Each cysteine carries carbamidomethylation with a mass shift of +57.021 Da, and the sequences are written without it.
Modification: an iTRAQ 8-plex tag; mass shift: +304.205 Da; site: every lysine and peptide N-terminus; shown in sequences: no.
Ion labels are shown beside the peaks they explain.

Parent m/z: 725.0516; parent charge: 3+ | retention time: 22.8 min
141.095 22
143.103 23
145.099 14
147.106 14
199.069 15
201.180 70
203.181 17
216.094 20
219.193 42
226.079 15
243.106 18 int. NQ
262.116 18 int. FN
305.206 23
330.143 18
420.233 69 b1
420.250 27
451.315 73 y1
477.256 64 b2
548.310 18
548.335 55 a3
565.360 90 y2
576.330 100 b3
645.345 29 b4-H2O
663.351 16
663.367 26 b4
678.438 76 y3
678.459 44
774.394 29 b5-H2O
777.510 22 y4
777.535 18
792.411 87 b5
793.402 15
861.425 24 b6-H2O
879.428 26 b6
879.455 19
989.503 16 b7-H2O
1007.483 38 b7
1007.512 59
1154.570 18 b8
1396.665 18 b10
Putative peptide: DGVSESQFNQVLNK
ID confidence: high
Theoretical neutral mass: 2172.1636 Da
Cleavages seen: 12 of 13
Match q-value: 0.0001
Measured neutral mass: 2172.133 Da

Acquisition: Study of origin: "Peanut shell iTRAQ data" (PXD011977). The origin of the sample is Arachis hypogaea. Conditions of this sample: run type: fraction series; material: shell; extract: high-pH reversed-phase peptide fraction; itraq channels: mixed treatment conditions. Proteolysis: trypsin. Instrument of acquisition: TripleTOF 5600.